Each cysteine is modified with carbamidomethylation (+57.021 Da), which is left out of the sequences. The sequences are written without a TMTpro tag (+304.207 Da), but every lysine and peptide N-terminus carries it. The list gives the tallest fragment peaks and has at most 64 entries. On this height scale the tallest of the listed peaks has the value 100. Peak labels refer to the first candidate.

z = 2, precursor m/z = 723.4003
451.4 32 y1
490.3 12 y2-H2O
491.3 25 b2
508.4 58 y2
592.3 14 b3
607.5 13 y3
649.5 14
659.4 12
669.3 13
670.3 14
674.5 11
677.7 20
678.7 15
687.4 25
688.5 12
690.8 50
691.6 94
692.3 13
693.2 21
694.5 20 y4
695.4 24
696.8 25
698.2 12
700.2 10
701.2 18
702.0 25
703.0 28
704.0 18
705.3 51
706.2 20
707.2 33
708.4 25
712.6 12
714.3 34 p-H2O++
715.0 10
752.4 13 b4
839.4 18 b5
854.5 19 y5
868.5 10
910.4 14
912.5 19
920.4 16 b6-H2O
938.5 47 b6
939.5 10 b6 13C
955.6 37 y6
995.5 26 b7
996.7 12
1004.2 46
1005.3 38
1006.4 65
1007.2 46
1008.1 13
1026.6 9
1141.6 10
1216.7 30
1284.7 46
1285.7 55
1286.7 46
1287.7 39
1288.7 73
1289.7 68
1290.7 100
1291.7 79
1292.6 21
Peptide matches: {"GETCSVGK": "99%"}
Monoisotopic mass: 1444.7841 Da | Precursor error: +1.3 ppm | Matched intensity: 21% | Bond coverage: 6 of 7 | Order taken from the database: G1-E2

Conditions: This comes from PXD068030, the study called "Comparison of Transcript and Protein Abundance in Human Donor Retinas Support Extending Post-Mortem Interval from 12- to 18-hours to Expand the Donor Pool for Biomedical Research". Sampled organism(s): Homo sapiens. Sample details: material: retina (macular punch inferior to fovea); mixed in multiplex: post-mortem interval 12 h and 18 h, 7 donors; fraction: high pH fraction 22% acetonitrile. Protease for the digest: trypsin. MS2 spectra: CID, acquired on Orbitrap Eclipse. The fragment scans are low resolution (about ±0.5 m/z).